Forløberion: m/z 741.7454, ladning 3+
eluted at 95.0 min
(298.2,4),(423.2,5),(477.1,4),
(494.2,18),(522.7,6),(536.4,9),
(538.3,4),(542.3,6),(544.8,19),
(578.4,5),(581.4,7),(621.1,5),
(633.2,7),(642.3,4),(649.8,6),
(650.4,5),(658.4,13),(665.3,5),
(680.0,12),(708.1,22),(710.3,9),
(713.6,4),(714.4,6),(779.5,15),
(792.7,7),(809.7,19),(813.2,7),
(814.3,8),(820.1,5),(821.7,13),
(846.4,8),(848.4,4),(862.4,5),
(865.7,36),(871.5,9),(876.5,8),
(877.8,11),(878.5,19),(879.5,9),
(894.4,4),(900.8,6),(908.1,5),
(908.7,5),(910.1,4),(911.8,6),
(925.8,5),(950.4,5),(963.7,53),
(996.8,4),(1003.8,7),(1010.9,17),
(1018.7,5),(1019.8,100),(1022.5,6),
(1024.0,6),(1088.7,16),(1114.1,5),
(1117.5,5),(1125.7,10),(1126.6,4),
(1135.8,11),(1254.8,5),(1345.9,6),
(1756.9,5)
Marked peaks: 298.2 -> y2+, 494.2 -> y4+, 650.4 -> y5+, 779.5 -> y6+, 878.5 -> y7+, 1088.7 -> y9+, 544.8 -> y9++, 658.4 -> y11++, 708.1 -> y12++, 821.7 -> y14++, 1019.8 -> y18++, 710.3 -> b7+, 809.7 -> b8+, 908.7 -> b9+, 1022.5 -> b10+, 1135.8 -> b11+, 1345.9 -> b13+, 865.7 -> b16++, 963.7 -> b18++, 1010.9 -> y18-H2O++, 879.5 -> y7+ 13C
Possible sequences:
1) GQPSVLQVVNLPIVERPVC[Trioxidation]K (highly likely)
Modified residues: trioxidation on C19
Elemental formula: C97H167N27O30S
Mass error: +2.3 ppm
Bonds covered: 12 of 19
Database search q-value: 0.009
Neutral mass: 2222.214 Da
Order taken from the database: G1-Q2, P3-L6, P12-I13, P17-V18, C19-K20

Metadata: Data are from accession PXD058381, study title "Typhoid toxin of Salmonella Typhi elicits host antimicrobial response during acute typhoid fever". Source organism: Homo sapiens. Sample conditions: material: blood plasma, immunodepleted of 14 abundant proteins. Cleaved with trypsin. MS2 spectra: CID, acquired on LTQ Orbitrap Elite. Low-resolution MS/MS; allow 0.5 m/z on fragment masses.